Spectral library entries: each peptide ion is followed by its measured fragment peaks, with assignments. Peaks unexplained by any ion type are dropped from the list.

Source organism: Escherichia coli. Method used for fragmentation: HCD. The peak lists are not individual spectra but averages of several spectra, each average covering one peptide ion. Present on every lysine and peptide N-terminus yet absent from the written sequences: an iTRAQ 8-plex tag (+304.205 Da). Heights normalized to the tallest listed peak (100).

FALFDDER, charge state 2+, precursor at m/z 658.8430
102.056 11.5 <immonium E>
158.093 8.6 <y1-NH3>
175.120 52.6 <y1>
259.094 13.4 <y4-NH3 2+>
287.136 6.6 <y2-NH3>
304.163 100.0 <y2>
305.210 13.3 <intact tag>
419.191 18.0 <y3>
424.284 6.6 <a1>
452.277 22.4 <b1>
523.318 15.2 <b2>
636.403 8.8 <b3>
681.283 5.0 <y5>
794.366 6.3 <y6>
865.405 12.9 <y7>
Confidence in the match: firm